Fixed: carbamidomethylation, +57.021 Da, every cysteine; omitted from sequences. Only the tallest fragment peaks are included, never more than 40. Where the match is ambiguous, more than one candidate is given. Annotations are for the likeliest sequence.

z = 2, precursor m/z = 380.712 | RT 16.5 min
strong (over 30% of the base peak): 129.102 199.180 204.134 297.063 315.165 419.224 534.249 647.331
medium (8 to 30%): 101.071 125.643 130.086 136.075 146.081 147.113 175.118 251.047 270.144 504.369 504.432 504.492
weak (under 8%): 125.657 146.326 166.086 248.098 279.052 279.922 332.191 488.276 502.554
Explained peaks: 147.113 = y1, 204.134 = y2, 332.191 = y3, 419.224 = y4, 534.249 = y5, 647.331 = y6, 129.102 = y1-H2O, 130.086 = y1-NH3, 315.165 = y3-NH3, 199.180 = a2, 101.071 = imm Q
Likeliest peptide: LLDSQGK - 0.99
Elemental formula: C32H57N9O12; Calculated mass: 759.4127 Da; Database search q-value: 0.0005; Observed mass: 759.409 Da; Stretches of unproven order: none

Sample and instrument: The study's record names Mycobacterium tuberculosis and Homo sapiens. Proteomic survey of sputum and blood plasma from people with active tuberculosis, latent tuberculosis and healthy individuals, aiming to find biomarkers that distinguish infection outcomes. The sample: extract: FASP tryptic digest. Cleaved with trypsin. Measured on Q Exactive (HCD).